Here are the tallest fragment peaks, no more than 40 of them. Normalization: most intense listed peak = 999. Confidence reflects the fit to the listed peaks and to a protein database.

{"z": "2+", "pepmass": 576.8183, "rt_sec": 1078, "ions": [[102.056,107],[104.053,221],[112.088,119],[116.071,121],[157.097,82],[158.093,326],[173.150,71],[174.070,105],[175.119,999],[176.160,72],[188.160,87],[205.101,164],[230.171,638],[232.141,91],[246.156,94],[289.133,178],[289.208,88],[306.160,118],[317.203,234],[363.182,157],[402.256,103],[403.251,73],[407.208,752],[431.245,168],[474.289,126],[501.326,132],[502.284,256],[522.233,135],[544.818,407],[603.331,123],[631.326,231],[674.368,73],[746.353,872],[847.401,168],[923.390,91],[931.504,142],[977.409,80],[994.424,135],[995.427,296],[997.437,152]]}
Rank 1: [+229.1629]-TAVQTTM[+15.9949]R (0.90)
Molecular formula: C44[13C]4H86N13[15N]O16S
Calculated mass: 1151.6171 Da
Error: +4.2 ppm
Explained intensity: 34%
Bonds covered: 3 of 7
Protein match: Ubiquitin-associated domain-containing protein 1 (Ubac1, Q8VDI7)
Location: 139-146
Organism: Mus musculus
Measured neutral mass: 1151.622 Da
Residues whose order the peaks leave open: T1-A2, Q4-M7
Peak identities: 104.053 = imm M, 112.088 = imm R-NH3, 158.093 = y1-NH3, 175.119 = y1, 230.171 = tag ion, 402.256 = b2, 501.326 = b3, 544.818 = p-CH4SO++
Probable co-eluting peptide: [+229.1629]-SNAEDTMR [z=2] - 306.160 = y2, 407.208 = y3, 431.245 = b2, 502.284 = b3, 522.233 = y4, 631.326 = b4, 746.353 = b5, 847.401 = b6

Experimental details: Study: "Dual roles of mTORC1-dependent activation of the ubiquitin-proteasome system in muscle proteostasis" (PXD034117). The material is from Mus musculus. The sample: material: skeletal muscle. Protease for the digest: trypsin. MS/MS acquired on Q Exactive HF.